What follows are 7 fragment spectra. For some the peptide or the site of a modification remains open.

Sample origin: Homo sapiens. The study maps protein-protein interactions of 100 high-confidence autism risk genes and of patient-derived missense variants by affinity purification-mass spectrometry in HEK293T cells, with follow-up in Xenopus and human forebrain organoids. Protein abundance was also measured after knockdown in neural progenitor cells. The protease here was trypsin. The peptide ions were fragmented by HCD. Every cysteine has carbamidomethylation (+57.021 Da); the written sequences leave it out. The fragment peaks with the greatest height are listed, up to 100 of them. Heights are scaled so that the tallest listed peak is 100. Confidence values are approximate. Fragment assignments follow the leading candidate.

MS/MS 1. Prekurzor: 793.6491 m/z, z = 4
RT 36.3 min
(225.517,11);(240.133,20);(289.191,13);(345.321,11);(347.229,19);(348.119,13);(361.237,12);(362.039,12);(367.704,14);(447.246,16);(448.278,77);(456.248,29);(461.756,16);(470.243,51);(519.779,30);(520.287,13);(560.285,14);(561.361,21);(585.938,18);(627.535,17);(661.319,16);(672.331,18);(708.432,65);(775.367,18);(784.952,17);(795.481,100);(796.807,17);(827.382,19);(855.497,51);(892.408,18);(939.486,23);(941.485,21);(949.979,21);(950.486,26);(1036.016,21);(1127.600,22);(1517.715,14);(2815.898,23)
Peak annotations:
y3	347.229
y4	448.278
y5	561.361
y6	708.432
y7	855.497
y10	1127.600
y18^2	949.979
b8	939.486
b8^2	470.243
b9^2	519.779
b12^2	672.331
y18-17^2	941.485
b3-18	361.237
y18^2 isotope	950.486
Peptide matches:
  LKHYGPGWVSM[Oxidation]ANAGKDTNGSQFFITTVK at M+1 (85%)
  anything else (15%)
Molecular formula: C143H216N38O42S | Monoisotopic mass: 3169.5655 Da | Share of listed intensity explained: 49% | Bonds covered: 10 of 28 | Protein match: Peptidyl-prolyl cis-trans isomerase B (PPIB, P23284) | Location: 130-158 | Observed mass: 3170.567 Da (M+1 peak) | Order not shown by the fragments: L1-W8, S10-M11, N13-N19, G20-Q22, T27-K29

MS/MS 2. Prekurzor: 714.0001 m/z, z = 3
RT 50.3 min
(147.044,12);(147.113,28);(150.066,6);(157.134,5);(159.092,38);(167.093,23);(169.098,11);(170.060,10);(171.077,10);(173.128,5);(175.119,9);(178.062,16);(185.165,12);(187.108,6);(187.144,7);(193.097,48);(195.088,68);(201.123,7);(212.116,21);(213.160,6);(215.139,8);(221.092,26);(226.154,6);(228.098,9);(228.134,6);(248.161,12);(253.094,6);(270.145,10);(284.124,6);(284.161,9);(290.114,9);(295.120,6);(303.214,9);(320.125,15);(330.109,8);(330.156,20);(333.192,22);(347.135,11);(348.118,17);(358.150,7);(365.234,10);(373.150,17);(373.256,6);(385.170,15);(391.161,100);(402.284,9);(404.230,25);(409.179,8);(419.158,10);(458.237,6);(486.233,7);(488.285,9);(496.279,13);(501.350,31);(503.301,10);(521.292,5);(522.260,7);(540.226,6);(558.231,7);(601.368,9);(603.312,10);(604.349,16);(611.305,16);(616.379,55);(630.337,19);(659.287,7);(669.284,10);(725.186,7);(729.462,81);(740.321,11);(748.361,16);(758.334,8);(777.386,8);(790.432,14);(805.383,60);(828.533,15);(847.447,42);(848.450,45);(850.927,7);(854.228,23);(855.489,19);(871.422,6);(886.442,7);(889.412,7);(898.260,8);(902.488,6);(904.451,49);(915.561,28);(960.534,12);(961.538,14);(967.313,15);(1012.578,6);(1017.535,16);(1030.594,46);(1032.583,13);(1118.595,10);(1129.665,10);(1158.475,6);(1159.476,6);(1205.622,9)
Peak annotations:
y1	147.113
y2	303.214
y3	402.284
y4	501.350
y5	616.379
y6	729.462
y6^2	365.234
y7	828.533
y8	915.561
y9	1030.594
y10	1129.665
y13^2	748.361
b2	195.088
b3	358.150
b8	898.260
y9-18	1012.578
a2	167.093
a3	330.156
Peptide matches:
  GHYTEGAELVDSVLDVVRK + an iron(III) ion in place of three protons (+52.911 Da) (site open) (90%)
Observed mass: 2138.978 Da

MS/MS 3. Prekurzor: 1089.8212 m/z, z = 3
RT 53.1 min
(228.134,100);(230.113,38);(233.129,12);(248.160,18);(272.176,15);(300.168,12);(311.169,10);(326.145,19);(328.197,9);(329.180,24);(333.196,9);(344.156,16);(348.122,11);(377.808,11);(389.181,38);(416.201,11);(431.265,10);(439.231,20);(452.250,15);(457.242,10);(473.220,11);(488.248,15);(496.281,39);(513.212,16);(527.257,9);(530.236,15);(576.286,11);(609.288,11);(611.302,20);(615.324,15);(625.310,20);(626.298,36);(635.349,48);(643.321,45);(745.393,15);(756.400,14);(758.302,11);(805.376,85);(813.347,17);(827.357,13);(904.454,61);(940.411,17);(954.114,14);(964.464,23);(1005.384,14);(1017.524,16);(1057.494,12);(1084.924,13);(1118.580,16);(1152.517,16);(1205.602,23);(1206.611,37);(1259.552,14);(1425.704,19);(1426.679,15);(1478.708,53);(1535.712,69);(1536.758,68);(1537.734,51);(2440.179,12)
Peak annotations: none made
Peptide matches: no reliable match
Observed mass: 3266.442 Da

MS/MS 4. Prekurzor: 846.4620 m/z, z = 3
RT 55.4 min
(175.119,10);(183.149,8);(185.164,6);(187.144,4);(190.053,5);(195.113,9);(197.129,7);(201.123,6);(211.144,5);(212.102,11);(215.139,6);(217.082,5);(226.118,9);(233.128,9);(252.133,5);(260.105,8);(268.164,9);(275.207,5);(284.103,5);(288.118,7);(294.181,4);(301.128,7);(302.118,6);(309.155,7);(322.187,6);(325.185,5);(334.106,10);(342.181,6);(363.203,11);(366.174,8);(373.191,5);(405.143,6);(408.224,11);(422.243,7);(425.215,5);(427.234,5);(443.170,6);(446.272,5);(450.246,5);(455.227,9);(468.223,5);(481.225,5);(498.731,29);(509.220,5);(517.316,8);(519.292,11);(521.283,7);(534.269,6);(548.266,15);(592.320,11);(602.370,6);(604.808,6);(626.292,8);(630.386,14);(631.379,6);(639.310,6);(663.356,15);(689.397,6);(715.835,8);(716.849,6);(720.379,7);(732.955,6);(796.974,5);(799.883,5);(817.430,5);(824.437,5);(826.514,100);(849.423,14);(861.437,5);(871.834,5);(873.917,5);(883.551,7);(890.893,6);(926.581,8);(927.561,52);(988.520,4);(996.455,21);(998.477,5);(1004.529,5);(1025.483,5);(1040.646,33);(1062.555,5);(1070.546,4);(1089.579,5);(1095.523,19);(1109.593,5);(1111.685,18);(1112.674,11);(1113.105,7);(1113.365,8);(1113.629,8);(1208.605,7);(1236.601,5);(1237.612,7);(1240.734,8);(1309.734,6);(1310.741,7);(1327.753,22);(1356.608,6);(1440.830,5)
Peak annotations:
y13	1440.830
b10	996.455
b11	1095.523
b12	1208.605
y12-18	1309.734
y12-18 isotope	1310.741
Peptide matches:
  ALGQNPTNAEVLKVLGNPKSDELK at M+2 (50%)
  anything else (50%)
Observed mass: 2536.364 Da (M+2 peak)

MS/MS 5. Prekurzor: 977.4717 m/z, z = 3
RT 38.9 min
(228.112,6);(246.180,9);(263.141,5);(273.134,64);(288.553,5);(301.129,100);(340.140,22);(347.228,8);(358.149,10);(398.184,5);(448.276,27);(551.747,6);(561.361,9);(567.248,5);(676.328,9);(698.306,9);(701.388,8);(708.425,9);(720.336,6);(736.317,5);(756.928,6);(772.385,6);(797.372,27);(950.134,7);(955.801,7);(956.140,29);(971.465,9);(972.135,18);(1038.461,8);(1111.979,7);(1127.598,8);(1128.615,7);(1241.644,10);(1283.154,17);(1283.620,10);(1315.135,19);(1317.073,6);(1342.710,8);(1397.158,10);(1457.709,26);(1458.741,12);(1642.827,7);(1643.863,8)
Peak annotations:
y2	246.180
y3	347.228
y4	448.276
y5	561.361
y6	708.425
y10	1127.598
y11	1241.644
y12	1342.710
y13	1457.709
y15	1642.827
y25^2	1315.135
b2	301.129
b3	358.149
b6	698.306
b7	797.372
b10^2	551.747
b3-18	340.140
a2	273.134
precursor-64^3	955.801
precursor-17^3	971.465
int(GPGW)	398.184
precursor-64^3 isotope	956.140
Peptide matches:
  HYGPGWVSM[Oxidation]ANAGKDTNGSQFFITTVK at M+1 (98%)
Molecular formula: C131H193N35O40S | Monoisotopic mass: 2928.3865 Da | Share of listed intensity explained: 71% | Bonds covered: 15 of 26 | Protein match: Peptidyl-prolyl cis-trans isomerase B (PPIB, P23284) | Location: 132-158 | Observed mass: 2929.393 Da (M+1 peak) | Order not shown by the fragments: H1-Y2, P4-W6, S8-A10, N11-A12, G13-K14, G18-F21, V26-K27

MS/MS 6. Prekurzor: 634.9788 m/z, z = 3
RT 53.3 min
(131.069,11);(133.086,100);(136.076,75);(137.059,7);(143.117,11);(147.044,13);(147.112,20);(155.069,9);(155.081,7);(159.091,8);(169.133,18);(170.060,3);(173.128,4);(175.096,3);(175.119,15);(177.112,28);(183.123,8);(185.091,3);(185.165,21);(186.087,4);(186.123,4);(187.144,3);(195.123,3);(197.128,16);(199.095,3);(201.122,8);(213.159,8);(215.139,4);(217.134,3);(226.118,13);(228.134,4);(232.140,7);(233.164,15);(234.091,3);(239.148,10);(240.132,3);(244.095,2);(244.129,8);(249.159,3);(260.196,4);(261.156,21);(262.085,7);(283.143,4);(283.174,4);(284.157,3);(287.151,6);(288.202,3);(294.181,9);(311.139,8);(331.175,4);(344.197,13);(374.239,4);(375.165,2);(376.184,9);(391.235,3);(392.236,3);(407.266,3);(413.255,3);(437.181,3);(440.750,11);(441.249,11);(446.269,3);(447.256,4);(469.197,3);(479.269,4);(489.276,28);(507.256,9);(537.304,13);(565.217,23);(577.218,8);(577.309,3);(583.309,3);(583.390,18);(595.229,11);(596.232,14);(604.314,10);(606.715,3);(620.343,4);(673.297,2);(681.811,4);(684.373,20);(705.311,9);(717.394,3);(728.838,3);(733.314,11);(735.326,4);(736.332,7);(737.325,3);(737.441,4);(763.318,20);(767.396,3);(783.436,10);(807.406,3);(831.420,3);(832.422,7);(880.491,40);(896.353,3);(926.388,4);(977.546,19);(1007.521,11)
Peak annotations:
y1	147.112
y2	261.156
y3	374.239
y4	537.304
y5	684.373
y6	783.436
y7	880.491
y7^2	440.750
y8	977.546
y8^2	489.276
b2	213.159
b5	595.229
b7	763.318
b8	926.388
y2-17	244.129
y12-17^2	737.325
b5-18	577.218
a2	185.165
a7	735.326
int(PPV)	294.181
int(PVF)	344.197
int(PPVF)	441.249
int(PVFY)	507.256
int(PPVFY)	604.314
int(PVFYL)	620.343
int(PPVFYL)	717.394
Imm-Y	136.076
Peptide matches:
  IVSLEPAYPPVFYLNK and an iron(III) ion in place of three protons (+52.911 Da), position not fixed by the fragments (90%)
Protein match: Desmoglein-2 (DSG2, Q14126) | Location: 200-215 | Observed mass: 1901.915 Da

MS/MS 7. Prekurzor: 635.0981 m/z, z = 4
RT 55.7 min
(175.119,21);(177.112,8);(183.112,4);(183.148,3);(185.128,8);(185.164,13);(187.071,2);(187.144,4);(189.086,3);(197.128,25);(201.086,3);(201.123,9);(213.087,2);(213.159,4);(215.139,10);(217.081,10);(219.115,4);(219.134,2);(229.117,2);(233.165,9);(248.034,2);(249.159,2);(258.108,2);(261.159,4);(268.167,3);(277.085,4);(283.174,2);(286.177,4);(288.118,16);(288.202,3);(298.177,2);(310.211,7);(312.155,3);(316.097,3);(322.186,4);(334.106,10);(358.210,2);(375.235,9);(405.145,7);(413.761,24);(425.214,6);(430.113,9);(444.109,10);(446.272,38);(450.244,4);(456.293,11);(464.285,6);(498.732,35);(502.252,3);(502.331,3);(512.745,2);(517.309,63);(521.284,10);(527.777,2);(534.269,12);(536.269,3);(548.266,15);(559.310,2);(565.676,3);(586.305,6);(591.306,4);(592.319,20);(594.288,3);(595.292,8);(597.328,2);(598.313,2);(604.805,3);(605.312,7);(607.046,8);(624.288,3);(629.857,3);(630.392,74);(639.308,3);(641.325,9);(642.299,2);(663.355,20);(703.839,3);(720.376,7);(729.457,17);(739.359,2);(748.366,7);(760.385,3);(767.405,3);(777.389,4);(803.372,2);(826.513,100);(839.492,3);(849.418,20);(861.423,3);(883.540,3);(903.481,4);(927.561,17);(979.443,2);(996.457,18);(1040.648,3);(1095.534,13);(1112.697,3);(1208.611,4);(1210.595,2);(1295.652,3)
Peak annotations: none made
Peptide matches: unidentified
Observed mass: 2536.363 Da